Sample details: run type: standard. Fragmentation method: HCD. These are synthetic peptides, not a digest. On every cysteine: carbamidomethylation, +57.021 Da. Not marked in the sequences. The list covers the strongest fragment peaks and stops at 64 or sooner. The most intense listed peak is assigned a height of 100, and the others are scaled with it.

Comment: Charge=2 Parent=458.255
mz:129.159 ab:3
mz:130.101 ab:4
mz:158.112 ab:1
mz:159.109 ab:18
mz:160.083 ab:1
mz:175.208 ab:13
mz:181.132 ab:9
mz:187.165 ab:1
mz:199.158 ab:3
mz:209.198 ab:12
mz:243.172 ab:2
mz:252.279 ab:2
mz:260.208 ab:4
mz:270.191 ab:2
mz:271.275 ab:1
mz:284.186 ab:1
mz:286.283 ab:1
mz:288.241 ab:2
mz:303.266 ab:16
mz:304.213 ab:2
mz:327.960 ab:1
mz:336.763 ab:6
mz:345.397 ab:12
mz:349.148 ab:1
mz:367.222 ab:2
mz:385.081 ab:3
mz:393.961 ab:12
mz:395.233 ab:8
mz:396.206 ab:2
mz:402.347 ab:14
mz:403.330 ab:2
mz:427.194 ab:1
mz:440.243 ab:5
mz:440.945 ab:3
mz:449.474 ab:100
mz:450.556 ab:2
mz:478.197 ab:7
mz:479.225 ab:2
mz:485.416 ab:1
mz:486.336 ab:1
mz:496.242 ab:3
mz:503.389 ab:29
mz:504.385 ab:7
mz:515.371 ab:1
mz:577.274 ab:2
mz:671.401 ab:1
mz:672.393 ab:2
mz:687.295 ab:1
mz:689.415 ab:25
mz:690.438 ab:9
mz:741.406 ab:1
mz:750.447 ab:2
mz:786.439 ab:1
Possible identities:
  EPWTVKR, probability 85%
Modified residues: none; Molecular formula: C42H66N12O11; Theoretical neutral mass: 914.4974 Da
Assignments:
689.415	y(5)
672.393	y(5)-NH3
671.401	y(5)-H2O
741.406	b(6)